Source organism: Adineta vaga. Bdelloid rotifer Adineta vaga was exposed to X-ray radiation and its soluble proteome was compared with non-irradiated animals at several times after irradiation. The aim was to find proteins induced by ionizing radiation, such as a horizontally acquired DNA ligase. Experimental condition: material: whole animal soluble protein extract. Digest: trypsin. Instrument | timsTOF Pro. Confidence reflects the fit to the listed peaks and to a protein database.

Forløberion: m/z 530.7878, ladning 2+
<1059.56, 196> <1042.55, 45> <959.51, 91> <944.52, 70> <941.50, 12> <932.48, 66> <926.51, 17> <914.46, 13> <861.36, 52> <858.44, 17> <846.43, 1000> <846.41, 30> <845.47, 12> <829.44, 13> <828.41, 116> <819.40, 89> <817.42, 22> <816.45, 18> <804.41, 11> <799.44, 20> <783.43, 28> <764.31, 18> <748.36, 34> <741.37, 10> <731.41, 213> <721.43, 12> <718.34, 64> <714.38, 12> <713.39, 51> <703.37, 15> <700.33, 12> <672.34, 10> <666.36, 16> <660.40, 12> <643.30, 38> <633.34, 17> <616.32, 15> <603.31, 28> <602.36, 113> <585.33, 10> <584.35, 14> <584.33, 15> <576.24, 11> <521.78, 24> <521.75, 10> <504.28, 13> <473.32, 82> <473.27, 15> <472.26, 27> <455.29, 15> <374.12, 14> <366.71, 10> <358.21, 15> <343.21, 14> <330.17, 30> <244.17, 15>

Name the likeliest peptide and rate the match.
{"TIDEELRGK": "99%"}

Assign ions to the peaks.
473.32: y4, 602.36: y5 +E, 731.41: y6 +E, 846.43: y7 +D, 959.51: y8 +I, 330.17: b3 +TID, 914.46: b8, 343.21: y3-NH3, 584.35: y5-H2O, 713.39: y6-H2O, 714.38: y6-NH3, 941.50: y8-H2O, 521.78: precursor-H2O(2+), 374.12: int. DEE

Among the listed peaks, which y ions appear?
y4, y5, y6, y7 and y8.

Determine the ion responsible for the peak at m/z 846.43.
The m/z 846.43 peak is y7, meaning the last 7 residues (DEELRGK), charge 1+.